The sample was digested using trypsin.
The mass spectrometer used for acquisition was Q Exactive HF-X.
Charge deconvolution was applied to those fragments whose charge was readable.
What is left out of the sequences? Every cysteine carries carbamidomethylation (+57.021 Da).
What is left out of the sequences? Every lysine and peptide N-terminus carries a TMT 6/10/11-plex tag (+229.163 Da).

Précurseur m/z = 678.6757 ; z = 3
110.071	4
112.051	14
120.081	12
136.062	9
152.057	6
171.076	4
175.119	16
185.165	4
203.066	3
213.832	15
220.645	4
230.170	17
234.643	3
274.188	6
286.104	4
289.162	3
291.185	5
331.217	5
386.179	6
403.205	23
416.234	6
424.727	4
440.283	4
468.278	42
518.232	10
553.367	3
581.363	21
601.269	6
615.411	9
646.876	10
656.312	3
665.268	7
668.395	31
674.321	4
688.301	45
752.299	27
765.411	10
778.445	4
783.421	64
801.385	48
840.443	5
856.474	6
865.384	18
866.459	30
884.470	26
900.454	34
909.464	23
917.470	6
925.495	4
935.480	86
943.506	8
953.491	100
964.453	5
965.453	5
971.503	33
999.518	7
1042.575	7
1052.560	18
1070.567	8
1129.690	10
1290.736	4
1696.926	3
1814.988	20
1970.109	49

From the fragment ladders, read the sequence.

The precursor sits at m/z 678.6757 with charge 3+, so the neutral mass is 2033.005 Da.

Reading the y ions from the C-terminus, with water plus a proton (19.018) as the start:
y1 175.119: +156.101 = R
y2 289.162: +114.043 = N
y3 403.205: +114.043 = N
y4 518.232: +115.027 = D
y5 665.268: +147.036 = M(+15.99)
y6 752.299: +87.031 = S
y7 865.384: +113.085 = L/I
y8 964.453: +99.069 = V
End of the y ladder to MH+: 1069.56 = a gap that this step does not resolve

b ladder, read from the N-terminal end, beginning with a proton (1.007):
b1 331.217: +330.210 = T with the terminal +229.16
b2 468.278: +137.061 = H
b3 581.363: +113.085 = L/I
b4 668.395: +87.032 = S
b5 783.421: +115.026 = D
b6 884.470: +101.049 = T
b7 971.503: +87.033 = S
b8 1070.567: +99.064 = V

The peptide that matches is THISDTSVVLSM(+15.99)DNNR, with a calculated mass of 2033.005 Da. The mass differences alone cannot distinguish L from I.

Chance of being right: 0.99
Annotated peaks: 110.071 [immonium H], 175.119 [y1+], 203.066 [internal SD], 230.170 [whole tag], 234.643 [b2++], 289.162 [y2+], 291.185 [b3++], 331.217 [b1+], 386.179 [y3-NH3+], 403.205 [y3+], 440.283 [a2+], 468.278 [b2+], 518.232 [y4+], 553.367 [a3+], 581.363 [b3+], 601.269 [y5-CH4SO+], 665.268 [y5+], 668.395 [b4+], 688.301 [y6-CH4SO+], 752.299 [y6+], 765.411 [b5-H2O+], 783.421 [b5+], 801.385 [y7-CH4SO+], 856.474 [a6+], 865.384 [y7+], 866.459 [b6-H2O+], 884.470 [b6+], 900.454 [y8-CH4SO+], 943.506 [a7+], 953.491 [b7-H2O+], 964.453 [y8+], 965.453 [y8+ M+1], 971.503 [b7+], 999.518 [y9-CH4SO+], 1042.575 [a8+], 1052.560 [b8-H2O+], 1070.567 [b8+]